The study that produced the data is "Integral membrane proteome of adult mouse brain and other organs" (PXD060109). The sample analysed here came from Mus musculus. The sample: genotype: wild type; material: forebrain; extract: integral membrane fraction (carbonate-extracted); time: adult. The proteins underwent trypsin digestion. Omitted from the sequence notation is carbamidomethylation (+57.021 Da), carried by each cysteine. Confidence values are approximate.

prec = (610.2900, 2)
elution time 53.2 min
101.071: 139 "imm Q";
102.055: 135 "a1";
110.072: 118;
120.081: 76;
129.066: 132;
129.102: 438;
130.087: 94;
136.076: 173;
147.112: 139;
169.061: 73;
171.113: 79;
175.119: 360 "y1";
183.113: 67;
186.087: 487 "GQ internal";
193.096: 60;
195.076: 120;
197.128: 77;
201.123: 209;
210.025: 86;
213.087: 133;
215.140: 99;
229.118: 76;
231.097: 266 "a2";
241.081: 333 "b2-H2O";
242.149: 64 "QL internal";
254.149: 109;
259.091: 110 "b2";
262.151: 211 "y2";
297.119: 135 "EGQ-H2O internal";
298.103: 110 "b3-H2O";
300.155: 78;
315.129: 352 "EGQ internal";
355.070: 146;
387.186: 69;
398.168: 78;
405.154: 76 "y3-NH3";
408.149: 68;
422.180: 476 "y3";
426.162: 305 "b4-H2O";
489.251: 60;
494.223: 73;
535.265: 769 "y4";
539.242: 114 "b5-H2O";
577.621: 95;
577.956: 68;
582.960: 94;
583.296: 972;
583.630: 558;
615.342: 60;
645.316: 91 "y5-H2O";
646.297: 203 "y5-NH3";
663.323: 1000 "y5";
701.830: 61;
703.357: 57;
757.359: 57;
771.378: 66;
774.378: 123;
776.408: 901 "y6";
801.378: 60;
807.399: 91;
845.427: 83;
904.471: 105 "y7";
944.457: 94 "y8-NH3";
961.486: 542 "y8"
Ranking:
* EEGQLQLCSR (0.99)
Mods: only the fixed ones
Formula: C48H82N16O19S
Intensity explained: 58%
From protein: Glutamate receptor ionotropic, NMDA 1 (Grin1, P35438)
Position in protein: 925-934